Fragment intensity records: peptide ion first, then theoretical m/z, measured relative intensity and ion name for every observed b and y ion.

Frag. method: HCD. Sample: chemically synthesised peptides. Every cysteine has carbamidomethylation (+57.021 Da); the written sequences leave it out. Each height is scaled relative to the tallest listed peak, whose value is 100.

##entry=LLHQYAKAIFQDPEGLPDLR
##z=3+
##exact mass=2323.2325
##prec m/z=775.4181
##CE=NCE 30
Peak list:
175.1190(5%)[y1]  227.1754(3%)[b2]  288.2030(70%)[y2]  364.2343(21%)[b3]  427.7478(3%)[b7 2+]  448.7455(23%)[y8 2+]
463.2664(10%)[b8 2+]  492.2929(10%)[b4]  500.2827(23%)[y4]  519.8083(5%)[b9 2+]  593.3426(1%)[b10 2+]  613.3668(2%)[y5]
655.3562(8%)[b5]  657.3719(6%)[b11 2+]  670.3882(24%)[y6]  700.3644(22%)[y12 2+]  714.8853(16%)[b12 2+]  726.3933(8%)[b6]
799.4308(11%)[y7]  799.9305(2%)[y14 2+]  835.4490(5%)[y15 2+]  854.4883(5%)[b7]  856.4437(3%)[b15 2+]  896.4836(100%)[y8]
912.9858(2%)[b16 2+]  916.9807(6%)[y16 2+]  925.5254(8%)[b8]  981.0100(6%)[y17 2+]  1011.5106(22%)[y9]  1038.6095(11%)[b9]
1049.5394(6%)[y18 2+]  1139.5691(9%)[y10]  1185.6779(4%)[b10]  1286.6376(11%)[y11]  1313.7365(3%)[b11]  1399.7216(2%)[y12]
1428.7634(7%)[b12]  1470.7587(3%)[y13]

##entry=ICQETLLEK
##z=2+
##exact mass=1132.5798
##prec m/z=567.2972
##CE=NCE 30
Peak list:
147.1128(46%)[y1]  274.1220(60%)[b2]  276.1554(16%)[y2]  389.2395(17%)[y3]  402.1806(8%)[b3]  502.3235(10%)[y4]
510.7552(100%)[y8 2+]  603.3712(23%)[y5]  732.4138(47%)[y6]  745.3549(7%)[b6]  860.4724(95%)[y7]  1020.5031(63%)[y8]

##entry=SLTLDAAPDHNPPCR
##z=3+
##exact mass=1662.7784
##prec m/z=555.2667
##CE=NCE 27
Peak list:
175.1190(3%)[y1]  201.1234(30%)[b2]  302.1711(14%)[b3]  390.6821(4%)[y6 2+]  432.2024(3%)[y3]  496.7220(29%)[y8 2+]
529.2551(23%)[y4]  532.2405(13%)[y9 2+]  567.7591(25%)[y10 2+]  568.2725(11%)[b11 2+]  625.2726(76%)[y11 2+]  643.2980(6%)[y5]
681.8146(47%)[y12 2+]  732.3384(100%)[y13 2+]  769.4091(2%)[b8]  780.3570(2%)[y6]  992.4366(15%)[y8]

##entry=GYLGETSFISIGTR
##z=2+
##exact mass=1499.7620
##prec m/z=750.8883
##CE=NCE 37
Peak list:
175.1190(27%)[y1]  221.0921(41%)[b2]  333.1881(19%)[y3]  334.1761(6%)[b3]  391.1976(3%)[b4]  446.2722(9%)[y4]
533.3042(47%)[y5]  646.3882(32%)[y6]  793.4567(34%)[y7]  880.4887(46%)[y8]  981.5364(73%)[y9]  1110.5790(20%)[y10]
1167.6005(100%)[y11]  1168.5885(37%)[b11]  1280.6844(16%)[y12]

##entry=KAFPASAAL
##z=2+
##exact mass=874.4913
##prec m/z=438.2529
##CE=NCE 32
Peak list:
132.1019(100%)[y1]  200.1394(3%)[b2]  203.1390(44%)[y2]  222.6339(2%)[b4 2+]  301.6685(2%)[b6 2+]  347.2078(24%)[b3]
444.2605(7%)[b4]  515.2977(12%)[b5]  529.2980(4%)[y6]  602.3297(34%)[b6]  673.3668(84%)[b7]  744.4039(37%)[b8]